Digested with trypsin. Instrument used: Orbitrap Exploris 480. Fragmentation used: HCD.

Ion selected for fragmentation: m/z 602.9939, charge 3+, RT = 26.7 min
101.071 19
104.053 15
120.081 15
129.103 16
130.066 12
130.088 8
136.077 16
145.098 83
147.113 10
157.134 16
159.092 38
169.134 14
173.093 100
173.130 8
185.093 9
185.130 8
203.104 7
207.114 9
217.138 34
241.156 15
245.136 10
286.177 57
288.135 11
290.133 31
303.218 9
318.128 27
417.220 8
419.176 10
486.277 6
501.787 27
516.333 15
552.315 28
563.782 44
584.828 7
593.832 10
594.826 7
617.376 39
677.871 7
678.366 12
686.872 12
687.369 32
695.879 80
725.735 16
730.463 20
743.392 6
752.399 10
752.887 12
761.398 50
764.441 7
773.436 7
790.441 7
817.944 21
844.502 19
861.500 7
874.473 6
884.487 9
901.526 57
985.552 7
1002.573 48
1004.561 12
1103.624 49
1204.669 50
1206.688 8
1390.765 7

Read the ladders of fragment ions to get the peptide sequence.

With a charge of 3+, the precursor at m/z 602.9939 amounts to 1805.960 Da as a neutral molecule.

In the y series, reading runs from the C-terminus and begins at water plus a proton (19.018):
y1 147.113: +128.095 = K
y2 303.218: +156.105 = R
y4 516.333: +213.115 = a gap, perhaps G + R, or N + V
y5 617.376: +101.043 = T
y6 730.463: +113.087 = L/I
y7 844.502: +114.039 = N
y8 901.526: +57.024 = G
y9 1002.573: +101.047 = T
y10 1103.624: +101.051 = T
y11 1204.669: +101.045 = T
Whole peptide (MH+) minus the last y ion: 602.30 = a gap that this step does not resolve

b series, reading in from the N-terminus, initial value a proton (1.007):
b2 173.093: +172.086 = a gap, perhaps A + T
b3 286.177: +113.084 = L/I
b4 417.220: +131.043 = M

Joining the ladders at b 417.220 and y 1204.669: 186.09 = W

Sequence with mass gaps: (172.086 Da)LMWTTTGNLT(213.115 Da)RK. L = Leu or Ile.

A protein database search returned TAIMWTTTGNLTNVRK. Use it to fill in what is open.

172.086: TA, 172.085 by calculation
213.115: NV, 213.111 by calculation
Peptide mass: 1805.946 Da (calculated).

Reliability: 99%
Assigned peaks: [(147.113, "y1"), (303.218, "y2"), (516.333, "y4"), (617.376, "y5"), (730.463, "y6"), (844.502, "y7"), (901.526, "y8"), (1002.573, "y9"), (501.787, "y9^2+"), (1103.624, "y10"), (552.315, "y10^2+"), (1204.669, "y11"), (695.879, "y12^2+"), (761.398, "y13^2+"), (817.944, "y14^2+"), (173.093, "b2"), (286.177, "b3"), (417.220, "b4"), (129.103, "y1-H2O"), (130.088, "y1-NH3"), (985.552, "y9-NH3"), (593.832, "y11-H2O^2+"), (686.872, "y12-H2O^2+"), (687.369, "y12-NH3^2+"), (752.399, "y13-H2O^2+"), (752.887, "y13-NH3^2+"), (145.098, "a2"), (157.134, "AI-CO internal"), (185.093, "TT-H2O internal"), (185.130, "AI internal"), (203.104, "TT internal"), (288.135, "WT internal"), (290.133, "MW-CO internal"), (318.128, "MW internal"), (419.176, "MWT internal"), (104.053, "imm M"), (159.092, "imm W")]